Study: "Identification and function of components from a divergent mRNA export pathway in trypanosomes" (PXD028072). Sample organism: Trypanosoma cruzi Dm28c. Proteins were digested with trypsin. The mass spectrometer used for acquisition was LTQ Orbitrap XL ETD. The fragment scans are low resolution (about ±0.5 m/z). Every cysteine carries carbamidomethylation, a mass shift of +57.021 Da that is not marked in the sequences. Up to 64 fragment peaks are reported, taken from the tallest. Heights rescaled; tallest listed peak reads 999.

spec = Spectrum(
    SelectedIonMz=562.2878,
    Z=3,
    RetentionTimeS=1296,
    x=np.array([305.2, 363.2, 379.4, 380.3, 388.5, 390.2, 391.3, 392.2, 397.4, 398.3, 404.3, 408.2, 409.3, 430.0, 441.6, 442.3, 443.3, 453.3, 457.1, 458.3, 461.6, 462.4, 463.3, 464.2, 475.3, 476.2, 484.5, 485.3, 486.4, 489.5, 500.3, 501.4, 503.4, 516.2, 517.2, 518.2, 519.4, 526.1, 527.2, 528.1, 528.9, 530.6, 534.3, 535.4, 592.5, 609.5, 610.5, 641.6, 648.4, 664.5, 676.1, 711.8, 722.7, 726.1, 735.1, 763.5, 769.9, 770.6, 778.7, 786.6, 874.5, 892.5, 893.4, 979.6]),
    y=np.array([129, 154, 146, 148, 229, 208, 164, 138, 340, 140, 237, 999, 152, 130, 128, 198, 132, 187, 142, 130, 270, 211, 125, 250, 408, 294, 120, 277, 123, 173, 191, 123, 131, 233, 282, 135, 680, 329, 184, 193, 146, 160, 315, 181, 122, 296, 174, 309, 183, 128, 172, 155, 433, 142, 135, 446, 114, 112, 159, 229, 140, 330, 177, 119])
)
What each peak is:
  404.3 y4
  519.4 y5 +D
  648.4 y6 +E
  763.5 y7 +D
  892.5 y8 +E
  979.6 y9 +S
  722.7 y13^2
  786.6 y14^2 +K
  609.5 b5
  397.4 b7^2 +PS
  641.6 b11^2
  769.9 b14^2 +SVA
  592.5 b5-17
  893.4 y8 13C
Proposed sequence: LKRPNPSEDEDSVAK (99%)
Modifications: none
Precursor mass error: -0.7 ppm
Matched intensity: 29%
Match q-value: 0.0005
Neutral mass: 1683.842 Da
Residues whose order the peaks leave open: R3-N5, S12-A14